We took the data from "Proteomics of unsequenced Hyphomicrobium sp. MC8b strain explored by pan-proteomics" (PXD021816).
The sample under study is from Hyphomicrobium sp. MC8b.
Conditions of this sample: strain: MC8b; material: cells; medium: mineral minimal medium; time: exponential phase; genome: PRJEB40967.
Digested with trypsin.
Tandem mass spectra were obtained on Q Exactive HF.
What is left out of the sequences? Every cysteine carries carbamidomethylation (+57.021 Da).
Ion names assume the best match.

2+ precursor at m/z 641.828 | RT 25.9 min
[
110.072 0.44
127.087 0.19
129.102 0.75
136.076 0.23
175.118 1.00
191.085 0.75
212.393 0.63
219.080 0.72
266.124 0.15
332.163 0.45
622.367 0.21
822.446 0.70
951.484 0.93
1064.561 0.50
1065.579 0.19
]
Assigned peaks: immonium Y = 136.076, y1 = 175.118, a2 = 191.085, b2 = 219.080, b3 = 332.163, y5 = 622.367, y7 = 822.446, y8 = 951.484, y9 = 1064.561
Best hit: M(ox)ALEAEGYKVR
Confidence in the match: 0.99
Lower-ranked matches: none found
Modified residues: oxidation on M1; Calculated mass: 1281.6387 Da; Intensity explained: 70%; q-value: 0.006; Order not shown by the fragments: M1-A2, A5-E6, G7-V10